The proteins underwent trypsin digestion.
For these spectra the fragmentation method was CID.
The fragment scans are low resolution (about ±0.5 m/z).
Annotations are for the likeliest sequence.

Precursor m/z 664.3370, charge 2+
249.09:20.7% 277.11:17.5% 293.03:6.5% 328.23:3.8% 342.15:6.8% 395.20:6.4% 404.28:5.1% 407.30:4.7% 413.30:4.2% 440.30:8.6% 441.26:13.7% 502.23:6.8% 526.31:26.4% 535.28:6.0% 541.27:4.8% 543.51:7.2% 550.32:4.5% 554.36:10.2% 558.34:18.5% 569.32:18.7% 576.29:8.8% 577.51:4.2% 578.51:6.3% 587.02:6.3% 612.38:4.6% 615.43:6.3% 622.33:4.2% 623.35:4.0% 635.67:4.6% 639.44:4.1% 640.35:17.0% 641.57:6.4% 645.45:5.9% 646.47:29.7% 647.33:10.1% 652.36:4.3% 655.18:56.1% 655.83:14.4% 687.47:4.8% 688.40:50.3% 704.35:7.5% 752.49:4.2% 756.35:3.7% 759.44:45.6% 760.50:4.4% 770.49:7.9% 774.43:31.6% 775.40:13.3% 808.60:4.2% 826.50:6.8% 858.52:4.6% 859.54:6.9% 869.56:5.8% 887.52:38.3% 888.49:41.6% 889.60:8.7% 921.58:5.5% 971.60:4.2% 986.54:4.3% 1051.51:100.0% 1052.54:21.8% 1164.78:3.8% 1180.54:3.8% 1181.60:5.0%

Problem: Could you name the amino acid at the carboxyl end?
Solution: Residue: lysine (K).

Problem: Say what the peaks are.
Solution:
ion	m/z
y3	407.30
y6	688.40
y7	759.44
y8	888.49
y9	1051.51
y9++	526.31
y10	1164.78
b2	277.11
b3	440.30
b4	569.32
b5	640.35
b8	921.58
b10	1181.60
b5-H2O	622.33
a2	249.09
a4	541.27
a5	612.38
precursor-H2O++	655.18
y7 iso1	760.50
y8 iso1	889.60

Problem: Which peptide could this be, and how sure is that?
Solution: YLYEAPLAMEK, 90%

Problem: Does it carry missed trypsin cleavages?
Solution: None present.